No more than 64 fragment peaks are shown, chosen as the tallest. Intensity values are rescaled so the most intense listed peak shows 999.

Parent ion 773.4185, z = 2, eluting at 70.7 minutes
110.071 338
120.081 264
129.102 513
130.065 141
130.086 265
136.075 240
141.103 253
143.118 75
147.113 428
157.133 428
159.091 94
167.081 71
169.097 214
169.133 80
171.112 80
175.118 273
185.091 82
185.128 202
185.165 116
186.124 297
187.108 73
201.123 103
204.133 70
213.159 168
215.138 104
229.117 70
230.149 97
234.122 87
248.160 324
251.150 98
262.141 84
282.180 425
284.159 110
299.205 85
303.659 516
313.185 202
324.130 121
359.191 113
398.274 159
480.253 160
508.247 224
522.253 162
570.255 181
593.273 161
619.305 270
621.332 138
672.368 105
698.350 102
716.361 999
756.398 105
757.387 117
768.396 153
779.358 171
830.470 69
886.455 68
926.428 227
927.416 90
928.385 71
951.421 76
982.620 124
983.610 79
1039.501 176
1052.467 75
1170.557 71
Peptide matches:
1. LK(+57.02)VFDGIPPPYDK: uncertain
2. (+57.02)-LKVFDGIPPPYDK: uncertain
Identified fragments under the best match: 147.113: y1; 262.141: y2; 522.253: y4; 619.305: y5; 716.361: y6; 886.455: y8; 299.205: b2; 398.274: b3; 830.470: b7; 129.102: y1-18; 130.086: y1-17; 698.350: y6-18; 282.180: b2-17; 570.255: internal PPPYD; 120.081: imm. F; 136.075: imm. Y

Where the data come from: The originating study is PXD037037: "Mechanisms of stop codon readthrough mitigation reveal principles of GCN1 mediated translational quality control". The study covers Caenorhabditis elegans and Homo sapiens. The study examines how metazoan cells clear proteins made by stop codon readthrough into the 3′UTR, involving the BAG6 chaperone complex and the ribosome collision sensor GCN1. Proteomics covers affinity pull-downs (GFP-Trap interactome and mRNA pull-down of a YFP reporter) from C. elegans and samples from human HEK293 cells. Protease for the digest: trypsin. Data were collected with HCD fragmentation on Q Exactive HF.